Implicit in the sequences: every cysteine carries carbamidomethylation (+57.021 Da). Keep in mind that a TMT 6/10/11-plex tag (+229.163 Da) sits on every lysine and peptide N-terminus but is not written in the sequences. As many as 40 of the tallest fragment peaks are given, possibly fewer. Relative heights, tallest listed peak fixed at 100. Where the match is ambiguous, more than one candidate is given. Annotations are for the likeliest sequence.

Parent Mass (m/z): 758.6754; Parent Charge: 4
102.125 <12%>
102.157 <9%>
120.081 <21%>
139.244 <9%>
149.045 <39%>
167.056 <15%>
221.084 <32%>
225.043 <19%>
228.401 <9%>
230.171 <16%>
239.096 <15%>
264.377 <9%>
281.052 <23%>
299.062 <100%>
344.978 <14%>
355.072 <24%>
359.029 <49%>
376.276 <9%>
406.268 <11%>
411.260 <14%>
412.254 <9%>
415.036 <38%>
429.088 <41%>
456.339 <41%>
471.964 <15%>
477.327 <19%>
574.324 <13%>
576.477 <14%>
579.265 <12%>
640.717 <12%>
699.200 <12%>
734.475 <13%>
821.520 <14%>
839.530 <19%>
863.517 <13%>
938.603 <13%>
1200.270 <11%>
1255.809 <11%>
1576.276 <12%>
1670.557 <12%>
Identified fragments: 376.276 -> y1+, 477.327 -> y2+, 734.475 -> y5+, 863.517 -> y6+, 574.324 -> y8++, 456.339 -> b2+, 839.530 -> b6+, 938.603 -> b7+, 821.520 -> b6-H2O+, 120.081 -> F immonium, 230.171 -> whole tag
Likeliest peptide: LLPQGTVIFEDISIEHFEGTVTK
Assignment confidence: 90%
Modified residues: only the fixed ones
Elemental formula: C134[13C]8H225N29[15N]2O41
Precursor mass error: +1.4 ppm
Bonds covered: 8 of 22
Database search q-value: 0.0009
Neutral mass: 3030.672 Da
Residues the ladder does not order: L1-L2, P3-T6, I8-E15, H16-F17, G19-V21

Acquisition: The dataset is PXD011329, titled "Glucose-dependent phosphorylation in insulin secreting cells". Sample species: Rattus norvegicus. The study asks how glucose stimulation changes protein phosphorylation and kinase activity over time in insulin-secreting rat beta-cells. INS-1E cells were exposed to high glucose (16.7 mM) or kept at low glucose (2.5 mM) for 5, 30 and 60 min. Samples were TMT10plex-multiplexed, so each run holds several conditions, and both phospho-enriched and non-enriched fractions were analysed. The sample: strain: INS-1E; material: cell lysate; medium: Krebs-Ringer bicarbonate HEPES buffer; multiplexed conditions: high glucose 16.7 mM and low glucose 2.5 mM at 5, 30 and 60 min. enzyme=trypsin. Acquisition instrument: LTQ Orbitrap Elite.